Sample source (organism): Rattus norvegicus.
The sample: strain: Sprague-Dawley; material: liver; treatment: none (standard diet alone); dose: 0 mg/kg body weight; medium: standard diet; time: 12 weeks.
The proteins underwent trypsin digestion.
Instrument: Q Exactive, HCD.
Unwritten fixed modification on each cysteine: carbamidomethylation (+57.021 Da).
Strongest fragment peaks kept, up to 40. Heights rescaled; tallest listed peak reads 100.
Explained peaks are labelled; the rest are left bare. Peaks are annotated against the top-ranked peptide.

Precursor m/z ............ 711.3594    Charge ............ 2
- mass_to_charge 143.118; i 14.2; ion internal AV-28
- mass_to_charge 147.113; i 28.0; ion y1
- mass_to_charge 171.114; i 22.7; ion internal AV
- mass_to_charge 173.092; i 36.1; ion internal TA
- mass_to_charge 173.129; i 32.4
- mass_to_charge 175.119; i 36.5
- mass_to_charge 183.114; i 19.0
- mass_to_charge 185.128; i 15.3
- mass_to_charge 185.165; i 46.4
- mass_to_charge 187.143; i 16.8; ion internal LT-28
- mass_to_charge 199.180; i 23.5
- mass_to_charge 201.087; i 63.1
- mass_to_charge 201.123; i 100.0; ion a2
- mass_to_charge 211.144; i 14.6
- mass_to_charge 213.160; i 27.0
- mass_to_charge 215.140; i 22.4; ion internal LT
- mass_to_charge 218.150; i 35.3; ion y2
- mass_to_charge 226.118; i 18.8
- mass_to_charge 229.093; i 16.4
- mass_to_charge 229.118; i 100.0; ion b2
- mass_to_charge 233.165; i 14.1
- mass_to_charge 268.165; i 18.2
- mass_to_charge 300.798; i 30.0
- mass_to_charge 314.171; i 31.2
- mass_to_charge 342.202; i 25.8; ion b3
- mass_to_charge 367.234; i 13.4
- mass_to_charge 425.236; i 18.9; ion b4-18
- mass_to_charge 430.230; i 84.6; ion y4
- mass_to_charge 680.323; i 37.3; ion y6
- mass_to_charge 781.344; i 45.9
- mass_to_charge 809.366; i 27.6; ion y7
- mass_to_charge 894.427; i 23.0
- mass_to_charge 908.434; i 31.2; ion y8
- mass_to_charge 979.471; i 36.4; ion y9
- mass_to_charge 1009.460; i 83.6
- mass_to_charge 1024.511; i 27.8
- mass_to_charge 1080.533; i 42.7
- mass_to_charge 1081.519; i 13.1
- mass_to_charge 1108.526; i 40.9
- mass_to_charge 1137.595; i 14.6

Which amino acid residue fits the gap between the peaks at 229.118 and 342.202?
The spacing comes out at 113.084. That corresponds to leucine or isoleucine (L/I), residue mass 113.084.

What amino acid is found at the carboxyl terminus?
Residue: lysine (K).

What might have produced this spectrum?
DLLTAVESYPN(deam)AK, probability 0.98

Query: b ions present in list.
b2 and b3.

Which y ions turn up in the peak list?
y1, y2, y4, y6, y7, y8 and y9.